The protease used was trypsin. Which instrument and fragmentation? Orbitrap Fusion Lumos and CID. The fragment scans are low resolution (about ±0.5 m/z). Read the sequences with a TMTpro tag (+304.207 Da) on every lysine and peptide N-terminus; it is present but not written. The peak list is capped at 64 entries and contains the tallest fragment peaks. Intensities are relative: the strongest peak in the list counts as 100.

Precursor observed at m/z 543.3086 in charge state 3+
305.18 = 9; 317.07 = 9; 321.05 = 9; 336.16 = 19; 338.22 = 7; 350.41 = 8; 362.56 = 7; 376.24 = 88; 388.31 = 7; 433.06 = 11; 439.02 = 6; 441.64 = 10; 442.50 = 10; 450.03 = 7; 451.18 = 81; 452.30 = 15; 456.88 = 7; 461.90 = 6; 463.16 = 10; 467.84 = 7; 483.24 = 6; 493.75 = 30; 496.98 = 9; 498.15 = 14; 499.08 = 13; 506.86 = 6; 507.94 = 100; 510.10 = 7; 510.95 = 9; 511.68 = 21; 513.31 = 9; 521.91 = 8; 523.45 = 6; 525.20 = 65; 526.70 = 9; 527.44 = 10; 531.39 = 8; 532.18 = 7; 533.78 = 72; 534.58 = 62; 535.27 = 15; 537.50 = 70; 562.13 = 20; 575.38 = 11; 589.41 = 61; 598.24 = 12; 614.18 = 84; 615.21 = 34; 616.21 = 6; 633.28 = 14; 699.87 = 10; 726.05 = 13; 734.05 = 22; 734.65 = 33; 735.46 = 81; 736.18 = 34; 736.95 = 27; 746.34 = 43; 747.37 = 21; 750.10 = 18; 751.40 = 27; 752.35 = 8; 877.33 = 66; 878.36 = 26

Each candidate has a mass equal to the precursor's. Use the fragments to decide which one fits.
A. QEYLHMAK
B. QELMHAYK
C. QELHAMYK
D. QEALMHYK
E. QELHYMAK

Final answer: D, QEALMHYK. b and y ions that find a matching peak: 8 for A, 8 for B, 9 for C, 15 for D and 7 for E.

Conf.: very high, 99%
Fragment ions: 507.94 [b6^2]; 376.24 [y3^2]; 614.18 [y2]; 451.18 [y1]; 533.78 [y6^2]; 537.50 [precursor-18^3]; 877.33 [b5]; 589.41 [b7^2]; 746.34 [b4]; 615.21 [y2+i]; 751.40 [y3]; 878.36 [b5+i]; 747.37 [b4+i]; 562.13 [b2]; 452.30 [y1+i]; 633.28 [b3]; 498.15 [y5^2]; 598.24 [y7^2]; 441.64 [y4^2]; 752.35 [y3+i]; 439.02 [b5^2]